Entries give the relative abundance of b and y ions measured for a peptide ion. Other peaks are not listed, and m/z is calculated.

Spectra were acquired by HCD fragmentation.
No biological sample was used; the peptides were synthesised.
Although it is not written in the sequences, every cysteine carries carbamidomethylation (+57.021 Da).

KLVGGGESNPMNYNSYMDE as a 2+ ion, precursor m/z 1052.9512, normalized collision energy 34
1) 148.060(19) [y1]
2) 242.186(6) [b2]
3) 263.087(65) [y2]
4) 341.255(30) [b3]
5) 394.128(35) [y3]
6) 398.276(7) [b4]
7) 421.722(3) [b9++]
8) 455.298(7) [b5]
9) 470.248(10) [b10++]
10) 512.319(8) [b6]
11) 535.769(3) [b11++]
12) 557.191(9) [y4]
13) 592.790(11) [b12++]
14) 641.362(22) [b7]
15) 644.223(3) [y5]
16) 674.322(15) [b13++]
17) 728.394(13) [b8]
18) 774.859(12) [b15++]
19) 842.437(100) [b9]
20) 939.489(4) [b10]
21) 1070.530(26) [b11]
22) 1184.573(24) [b12]
23) 1347.636(7) [b13]
24) 1461.679(4) [b14]

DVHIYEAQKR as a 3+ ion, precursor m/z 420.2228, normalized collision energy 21
1) 175.119(2) [y1]
2) 215.103(8) [b2]
3) 251.658(22) [y4++]
4) 303.214(6) [y2]
5) 352.162(17) [b3]
6) 379.179(1) [b6++]
7) 397.711(16) [y6++]
8) 431.272(9) [y3]
9) 454.253(43) [y7++]
10) 465.246(6) [b4]
11) 502.310(8) [y4]
12) 522.783(100) [y8++]
13) 628.309(5) [b5]
14) 631.352(6) [y5]
15) 757.352(11) [b6]
16) 794.416(8) [y6]
17) 828.389(1) [b7]

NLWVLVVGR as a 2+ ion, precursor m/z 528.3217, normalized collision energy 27
1) 175.119(2) [y1]
2) 228.134(33) [b2]
3) 232.140(6) [y2]
4) 331.209(9) [y3]
5) 414.214(41) [b3]
6) 414.758(6) [y7++]
7) 430.277(21) [y4]
8) 513.282(10) [b4]
9) 543.361(58) [y5]
10) 626.366(3) [b5]
11) 642.430(80) [y6]
12) 725.434(1) [b6]
13) 828.509(100) [y7]

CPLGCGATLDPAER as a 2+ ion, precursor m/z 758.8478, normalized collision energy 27
1) 175.119(6) [y1]
2) 258.091(9) [b2]
3) 371.175(44) [b3]
4) 428.196(15) [b4]
5) 472.251(100) [y4]
6) 587.278(13) [y5]
7) 588.227(9) [b5]
8) 630.306(5) [y12++]
9) 645.248(3) [b6]
10) 678.832(21) [y13++]
11) 700.362(9) [y6]
12) 716.285(7) [b7]
13) 801.410(19) [y7]
14) 817.333(3) [b8]
15) 872.447(7) [y8]
16) 929.469(33) [y9]
17) 1045.444(26) [b10]
18) 1089.499(20) [y10]
19) 1146.521(57) [y11]
20) 1259.605(15) [y12]
21) 1356.658(1) [y13]

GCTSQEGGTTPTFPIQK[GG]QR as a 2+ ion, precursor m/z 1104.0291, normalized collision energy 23
1) 175.119(9) [y1]
2) 303.178(9) [y2]
3) 319.107(3) [b3]
4) 406.139(2) [b4]
5) 534.198(4) [b5]
6) 545.315(9) [y3]
7) 663.240(12) [b6]
8) 673.374(17) [y4]
9) 720.262(5) [b7]
10) 772.913(2) [y13++]
11) 777.283(5) [b8]
12) 837.434(2) [y14++]
13) 878.331(10) [b9]
14) 883.511(94) [y6]
15) 901.463(4) [y15++]
16) 944.979(9) [y16++]
17) 979.379(27) [b10]
18) 995.503(9) [y17++]
19) 1030.579(20) [y7]
20) 1131.627(3) [y8]
21) 1177.479(8) [b12]
22) 1228.680(100) [y9]
23) 1324.547(26) [b13]
24) 1329.727(24) [y10]
25) 1430.775(5) [y11]
26) 1487.797(5) [y12]
27) 1534.684(4) [b15]
28) 1544.818(18) [y13]
29) 1673.861(6) [y14]

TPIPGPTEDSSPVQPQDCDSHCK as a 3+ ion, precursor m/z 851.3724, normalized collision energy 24
1) 199.108(9) [b2]
2) 312.192(26) [b3]
3) 531.234(3) [y4]
4) 573.719(62) [y9++]
5) 637.748(12) [y10++]
6) 735.809(12) [y12++]
7) 806.292(3) [y6]
8) 921.319(6) [y7]
9) 1043.926(6) [y18++]
10) 1049.378(3) [y8]
11) 1072.436(6) [y19++]
12) 1082.500(35) [b11]
13) 1120.963(100) [y20++]
14) 1146.430(76) [y9]
15) 1177.505(6) [y21++]
16) 1274.489(6) [y10]
17) 1278.621(18) [b13]
18) 1406.680(15) [b14]